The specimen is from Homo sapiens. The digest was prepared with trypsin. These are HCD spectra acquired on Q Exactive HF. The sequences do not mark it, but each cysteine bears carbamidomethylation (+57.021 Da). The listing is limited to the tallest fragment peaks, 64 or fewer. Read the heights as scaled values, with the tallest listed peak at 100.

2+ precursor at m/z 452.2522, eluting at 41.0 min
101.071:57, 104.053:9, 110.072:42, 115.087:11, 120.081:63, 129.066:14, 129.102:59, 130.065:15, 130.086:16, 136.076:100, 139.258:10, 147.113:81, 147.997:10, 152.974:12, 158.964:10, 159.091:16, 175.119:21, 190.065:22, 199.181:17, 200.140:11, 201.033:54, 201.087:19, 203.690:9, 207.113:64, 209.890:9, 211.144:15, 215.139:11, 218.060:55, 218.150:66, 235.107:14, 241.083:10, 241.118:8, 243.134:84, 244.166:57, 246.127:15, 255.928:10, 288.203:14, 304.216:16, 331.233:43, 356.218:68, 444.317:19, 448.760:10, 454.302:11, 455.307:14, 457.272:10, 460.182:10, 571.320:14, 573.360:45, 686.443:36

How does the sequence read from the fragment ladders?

From precursor m/z 452.2522 and charge 2+, the neutral mass comes to 902.490 Da.

Beginning at water plus a proton (19.018), read the y ions from the C-terminus:
y1 147.113: +128.095 = K
y2 218.150: +71.037 = A
y3 331.233: +113.083 = L/I
y4 444.317: +113.084 = L/I
y5 573.360: +129.043 = E
y6 686.443: +113.083 = L/I
The last y ion falls 217.05 short of MH+, which corresponds to tentatively C(+57.02) + G, order unknown

b ladder, starting at 1.007 for a proton, read from the N-terminus:
b2 218.060: +217.053 = tentatively C(+57.02) + G, order unknown
b4 460.182: +242.122 = tentatively E + L/I, or K + N, order unknown

Result: <gap 217.053>LELLAK, incomplete where a mass is shown. L = Leu or Ile.

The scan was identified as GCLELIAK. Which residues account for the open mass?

Gap 217.053 -> GC[Carbamidomethyl] (217.052)
Its calculated mass is 902.490 Da, and the precursor gives 902.490.

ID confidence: 99%
Peaks accounted for: 129.102 y_1-H2O, 130.086 y_1-NH3, 147.113 y_1, 190.065 a_2, 200.140 y_2-H2O, 218.060 b_2, 218.150 y_2, 331.233 y_3, 356.218 internal LEL, 444.317 y_4, 460.182 b_4, 573.360 y_5, 686.443 y_6